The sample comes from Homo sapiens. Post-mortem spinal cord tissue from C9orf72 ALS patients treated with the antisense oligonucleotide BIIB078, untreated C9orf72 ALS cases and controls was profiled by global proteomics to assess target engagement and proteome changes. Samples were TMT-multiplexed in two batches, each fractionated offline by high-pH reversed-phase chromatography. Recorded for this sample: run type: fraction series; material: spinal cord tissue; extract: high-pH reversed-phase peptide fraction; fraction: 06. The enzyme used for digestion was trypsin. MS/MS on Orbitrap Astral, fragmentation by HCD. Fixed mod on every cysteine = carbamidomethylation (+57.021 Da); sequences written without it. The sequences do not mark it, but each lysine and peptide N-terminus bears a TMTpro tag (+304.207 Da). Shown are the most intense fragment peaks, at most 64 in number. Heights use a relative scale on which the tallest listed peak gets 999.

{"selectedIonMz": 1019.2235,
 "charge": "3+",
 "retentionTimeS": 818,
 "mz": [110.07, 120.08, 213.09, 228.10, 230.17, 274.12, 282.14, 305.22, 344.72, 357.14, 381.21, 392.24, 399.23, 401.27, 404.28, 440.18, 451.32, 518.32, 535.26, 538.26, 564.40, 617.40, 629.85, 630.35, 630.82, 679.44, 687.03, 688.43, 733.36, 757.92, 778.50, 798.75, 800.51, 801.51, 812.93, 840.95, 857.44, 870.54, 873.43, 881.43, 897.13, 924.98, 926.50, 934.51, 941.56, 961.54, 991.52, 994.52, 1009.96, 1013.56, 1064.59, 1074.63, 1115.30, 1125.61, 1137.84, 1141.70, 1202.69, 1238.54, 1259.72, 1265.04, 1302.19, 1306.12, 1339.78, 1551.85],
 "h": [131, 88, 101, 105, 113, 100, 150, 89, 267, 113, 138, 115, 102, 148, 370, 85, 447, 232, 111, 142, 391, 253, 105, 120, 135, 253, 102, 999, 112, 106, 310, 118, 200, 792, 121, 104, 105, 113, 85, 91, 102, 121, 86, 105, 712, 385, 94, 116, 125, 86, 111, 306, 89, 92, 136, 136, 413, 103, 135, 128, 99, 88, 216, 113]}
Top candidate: VNVAICLQGTSGPDPTTVYVDLK (confidence 0.99)
Mods: only the fixed ones
Elemental formula: C123[13C]14H225N29[15N]4O42S
Bonds covered: 16 of 22
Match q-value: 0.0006
Taxon: Homo sapiens
Peak labels:
- internal PD, 213.09
- internal IC, 274.12
- intact tag, 305.22
- internal SGPD, 357.14
- internal PTTV, 399.23
- b1, 404.28
- y1, 451.32
- b2, 518.32
- y2, 564.40
- b3, 617.40
- y3, 679.44
- b4, 688.43
- y4, 778.50
- b5, 801.51
- y5, 941.56
- b6, 961.54
- y16 2+, 991.52
- p-NH3 3+, 1013.56
- b7, 1074.63
- b8, 1202.69
- b9, 1259.72
- y9, 1339.78
- y11, 1551.85